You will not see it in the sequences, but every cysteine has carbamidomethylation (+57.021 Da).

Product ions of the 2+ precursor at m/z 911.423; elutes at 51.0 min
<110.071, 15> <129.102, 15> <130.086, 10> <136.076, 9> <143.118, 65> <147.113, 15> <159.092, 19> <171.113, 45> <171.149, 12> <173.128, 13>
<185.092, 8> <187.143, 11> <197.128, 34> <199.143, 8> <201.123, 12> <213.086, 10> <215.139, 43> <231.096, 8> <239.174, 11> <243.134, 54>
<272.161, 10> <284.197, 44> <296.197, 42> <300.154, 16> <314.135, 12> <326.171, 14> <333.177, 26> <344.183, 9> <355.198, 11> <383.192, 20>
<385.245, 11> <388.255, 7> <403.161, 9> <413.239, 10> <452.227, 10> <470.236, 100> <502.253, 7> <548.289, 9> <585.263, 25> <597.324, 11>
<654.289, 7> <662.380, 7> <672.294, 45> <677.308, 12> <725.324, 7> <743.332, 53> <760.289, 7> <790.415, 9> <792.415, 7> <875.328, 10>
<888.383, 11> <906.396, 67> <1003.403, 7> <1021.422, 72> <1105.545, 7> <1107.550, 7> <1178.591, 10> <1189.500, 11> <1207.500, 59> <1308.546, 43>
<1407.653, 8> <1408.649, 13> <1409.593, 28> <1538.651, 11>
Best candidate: GIIETTWDYASDHGEK
Confidence: 99%
Molecular formula: C80H116N20O29 | Share of listed intensity explained: 75% | Cleavages seen: 13 of 15 | Taxon: Homo sapiens | Neutral mass: 1820.831 Da | Order not shown by the fragments: G1-I2, G14-E15
Assignments:
<110.071, 15>(imm(H)) <129.102, 15>(y1-H2O) <130.086, 10>(y1-NH3) <136.076, 9>(imm(Y)) <143.118, 65>(a2) <147.113, 15>(y1) <159.092, 19>(imm(W)) <171.113, 45>(b2) <171.149, 12>(none) <173.128, 13>(none)
<185.092, 8>(none) <187.143, 11>(none) <197.128, 34>(none) <199.143, 8>(none) <201.123, 12>(none) <213.086, 10>(ET-H2O internal) <215.139, 43>(IE-CO internal) <231.096, 8>(ET internal) <239.174, 11>(none) <243.134, 54>(IE internal)
<272.161, 10>(none) <284.197, 44>(b3) <296.197, 42>(none) <300.154, 16>(none) <314.135, 12>(none) <326.171, 14>(IET-H2O internal) <333.177, 26>(y3) <344.183, 9>(IET internal) <355.198, 11>(none) <383.192, 20>(none)
<385.245, 11>(a4) <388.255, 7>(none) <403.161, 9>(TWD internal) <413.239, 10>(b4) <452.227, 10>(y4-H2O) <470.236, 100>(y4) <502.253, 7>(none) <548.289, 9>(none) <585.263, 25>(y5) <597.324, 11>(b6-H2O)
<654.289, 7>(y6-H2O) <662.380, 7>(none) <672.294, 45>(y6) <677.308, 12>(none) <725.324, 7>(y7-H2O) <743.332, 53>(y7) <760.289, 7>(none) <790.415, 9>(none) <792.415, 7>(none) <875.328, 10>(none)
<888.383, 11>(y8-H2O) <906.396, 67>(y8) <1003.403, 7>(y9-H2O) <1021.422, 72>(y9) <1105.545, 7>(none) <1107.550, 7>(none) <1178.591, 10>(none) <1189.500, 11>(y10-H2O) <1207.500, 59>(y10) <1308.546, 43>(y11)
<1407.653, 8>(none) <1408.649, 13>(none) <1409.593, 28>(y12) <1538.651, 11>(y13)

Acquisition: Sample source (organism): Homo sapiens. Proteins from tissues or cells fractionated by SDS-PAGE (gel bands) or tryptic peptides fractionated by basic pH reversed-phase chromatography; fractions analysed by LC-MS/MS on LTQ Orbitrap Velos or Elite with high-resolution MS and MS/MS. Sample details: clinical group: histologically normal; time: adult; material: lung; extract: basic reversed-phase peptide fractionation; method: basic reversed-phase fractionation, LTQ Orbitrap Velos; fraction: 04. Ion dissociation was performed by HCD.